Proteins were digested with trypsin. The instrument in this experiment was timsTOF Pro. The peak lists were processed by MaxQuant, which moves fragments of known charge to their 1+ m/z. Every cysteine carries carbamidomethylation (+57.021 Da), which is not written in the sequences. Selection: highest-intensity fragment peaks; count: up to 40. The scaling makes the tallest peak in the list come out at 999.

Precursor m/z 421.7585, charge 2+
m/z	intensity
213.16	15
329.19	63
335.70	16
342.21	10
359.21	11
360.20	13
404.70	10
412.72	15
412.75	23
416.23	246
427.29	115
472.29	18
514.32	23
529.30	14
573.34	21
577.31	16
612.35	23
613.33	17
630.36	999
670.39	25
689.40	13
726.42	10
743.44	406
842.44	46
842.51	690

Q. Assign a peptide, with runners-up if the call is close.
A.
- VLK(hib)SGPR | 90%

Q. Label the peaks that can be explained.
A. 213.16 b2+, 329.19 y3+, 412.75 precursor-H2O++, 416.23 y4+, 427.29 b3+, 514.32 b4+, 612.35 y5-H2O+, 613.33 y5-NH3+, 630.36 y5+, 726.42 y6-NH3+, 743.44 y6+, 842.51 precursor+

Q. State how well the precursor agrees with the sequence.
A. The error is +0.4 ppm relative to the theoretical m/z of 421.7584.

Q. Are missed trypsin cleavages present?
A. Missed sites: 0.

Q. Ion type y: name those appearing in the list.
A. y3, y4, y5 and y6.

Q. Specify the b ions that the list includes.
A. b2, b3 and b4.